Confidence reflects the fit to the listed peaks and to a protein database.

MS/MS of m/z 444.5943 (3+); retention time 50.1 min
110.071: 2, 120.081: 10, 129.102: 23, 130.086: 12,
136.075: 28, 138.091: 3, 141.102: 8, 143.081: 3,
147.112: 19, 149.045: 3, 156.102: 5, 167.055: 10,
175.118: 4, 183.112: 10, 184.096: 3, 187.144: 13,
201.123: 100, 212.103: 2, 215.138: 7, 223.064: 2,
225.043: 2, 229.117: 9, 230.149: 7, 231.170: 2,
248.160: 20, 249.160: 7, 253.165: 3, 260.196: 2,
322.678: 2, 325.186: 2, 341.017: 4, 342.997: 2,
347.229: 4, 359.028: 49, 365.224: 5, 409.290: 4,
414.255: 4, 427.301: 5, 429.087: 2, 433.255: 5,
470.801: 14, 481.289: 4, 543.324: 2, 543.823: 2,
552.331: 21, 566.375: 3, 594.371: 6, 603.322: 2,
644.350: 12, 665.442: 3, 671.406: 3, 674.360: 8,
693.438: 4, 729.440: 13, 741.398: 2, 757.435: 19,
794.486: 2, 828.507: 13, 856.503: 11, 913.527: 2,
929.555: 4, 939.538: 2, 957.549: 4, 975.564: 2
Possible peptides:
1. DLYIRPNIVTK | 99%
Molecular formula: C61H102N16O17
Precursor mass error: +0.1 ppm
Explained intensity: 50%
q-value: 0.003
Precursor neutral mass: 1330.761 Da
Order not shown by the fragments: D1-L2, P6-I8
Ion assignments: 147.112 [y1], 248.160 [y2], 347.229 [y3], 671.406 [y6], 414.255 [y7^2], 470.801 [y8^2], 552.331 [y9^2], 229.117 [b2], 129.102 [y1-H2O], 130.086 [y1-NH3], 230.149 [y2-H2O], 543.324 [y9-H2O^2], 543.823 [y9-NH3^2], 741.398 [b6-NH3], 201.123 [a2], 212.103 [int PN], 325.186 [int PNI], 433.255 [int YIR], 481.289 [int IRPN], 136.075 [Y immonium]

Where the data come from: Sample source (organism): Drosophila melanogaster. Proteins were cut into peptides with trypsin. Instrument: Q Exactive; fragmentation: HCD.